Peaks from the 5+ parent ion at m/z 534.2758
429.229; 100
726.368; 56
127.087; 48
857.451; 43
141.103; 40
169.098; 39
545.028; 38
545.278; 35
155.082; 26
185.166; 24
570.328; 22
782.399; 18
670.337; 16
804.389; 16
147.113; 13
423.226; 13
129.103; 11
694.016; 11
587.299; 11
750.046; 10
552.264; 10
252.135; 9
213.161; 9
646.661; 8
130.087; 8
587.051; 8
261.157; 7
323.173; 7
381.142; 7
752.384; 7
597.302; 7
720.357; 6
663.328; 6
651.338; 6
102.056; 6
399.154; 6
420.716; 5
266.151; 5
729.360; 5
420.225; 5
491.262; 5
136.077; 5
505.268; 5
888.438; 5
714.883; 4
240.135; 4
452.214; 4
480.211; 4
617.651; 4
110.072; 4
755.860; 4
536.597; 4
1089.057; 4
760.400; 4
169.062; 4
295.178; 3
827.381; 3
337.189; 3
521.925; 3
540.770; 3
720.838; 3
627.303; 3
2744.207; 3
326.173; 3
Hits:
1) GPPAPAPAASGAARNSHSAASRDPPASAK: good, 90%
Formula: C111H179N39O38; Calculated monoisotopic mass: 2666.3273 Da; Matched intensity: 37%; From protein: Membrane progestin receptor epsilon (PAQR9, Q6ZVX9); Location: 14-42; Taxon: Homo sapiens; Precursor neutral mass: 2666.343 Da; Residues whose order the peaks leave open: G1-P2, G11-D23, P24-A28
Labelled peaks: 110.07 immonium H, 127.09 a2, 129.10 y1-H2O, 130.09 y1-NH3, 147.11 y1, 155.08 b2, 240.14 internal APA, 252.14 b3, 266.15 internal PPA, 295.18 a4, 323.17 b4, 337.19 internal PAPA, 420.23 b5, 491.26 b6, 570.33 y6, 617.65 y19³⁺, 646.66 y20³⁺, 670.34 y21³⁺, 694.02 y22³⁺, 726.37 y23³⁺, 750.05 y24³⁺, 782.40 y25³⁺, 1089.06 y23²⁺

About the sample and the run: Organism(s): Homo sapiens. Experimental condition: method: Q Exactive, LC-MS/MS. The enzyme used for digestion was trypsin. Frag. method: HCD.